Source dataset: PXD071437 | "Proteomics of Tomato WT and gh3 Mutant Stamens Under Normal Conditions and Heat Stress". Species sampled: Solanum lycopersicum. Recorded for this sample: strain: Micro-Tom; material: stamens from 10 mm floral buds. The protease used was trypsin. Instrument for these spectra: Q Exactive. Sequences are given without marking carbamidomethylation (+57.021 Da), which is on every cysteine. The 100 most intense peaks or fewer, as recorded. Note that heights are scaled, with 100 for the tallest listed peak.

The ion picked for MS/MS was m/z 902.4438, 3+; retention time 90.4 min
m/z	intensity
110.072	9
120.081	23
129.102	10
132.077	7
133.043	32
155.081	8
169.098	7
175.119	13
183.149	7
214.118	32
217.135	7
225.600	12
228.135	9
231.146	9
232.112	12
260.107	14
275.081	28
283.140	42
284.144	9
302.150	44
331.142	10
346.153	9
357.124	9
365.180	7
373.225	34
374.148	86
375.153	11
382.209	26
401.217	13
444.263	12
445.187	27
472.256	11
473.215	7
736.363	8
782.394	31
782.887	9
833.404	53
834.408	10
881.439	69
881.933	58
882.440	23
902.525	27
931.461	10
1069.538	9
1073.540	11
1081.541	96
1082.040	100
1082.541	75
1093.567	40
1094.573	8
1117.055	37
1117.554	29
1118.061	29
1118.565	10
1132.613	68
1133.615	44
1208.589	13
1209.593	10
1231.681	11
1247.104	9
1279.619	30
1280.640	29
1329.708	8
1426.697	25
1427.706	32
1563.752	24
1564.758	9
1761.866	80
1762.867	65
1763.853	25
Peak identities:
Imm-H: 110.072
Imm-F: 120.081
Imm-C(cam): 133.043
PG internal: 155.081
AP internal: 169.098
y1: 175.119
b2: 214.118
QV internal: 228.135
CV-28 internal: 232.112
CV internal: 260.107
NC internal: 275.081
PGF internal: 302.150
CVA internal: 331.142
a3: 346.153
b3-17: 357.124
b3: 374.148
b3 isotope: 375.153
PGFV internal: 401.217
NCVA internal: 445.187
b4: 473.215
y13^2+: 782.394
y7: 833.404
y7 isotope: 834.408
y15^2+: 881.439
y15^2+ isotope: 881.933
y15^2+ 2nd isotope: 882.440
y19^2+: 1081.541
y19^2+ isotope: 1082.040
y19^2+ 2nd isotope: 1082.541
y9: 1093.567
y9 isotope: 1094.573
y20^2+: 1117.055
y20^2+ isotope: 1117.554
y20^2+ 2nd isotope: 1118.061
y20^2+ 3rd isotope: 1118.565
y10: 1208.589
y10 isotope: 1209.593
b12: 1279.619
b13: 1426.697
b13 isotope: 1427.706
y13: 1563.752
y13 isotope: 1564.758
y15: 1761.866
y15 isotope: 1762.867
Possible peptides:
* VNCVAPGFVPTHFADFITSNEQVR (prob. 99%)
PTMs: only the fixed ones
Mass error: +1.0 ppm
Explained intensity: 75%
Bond coverage: 12 of 23
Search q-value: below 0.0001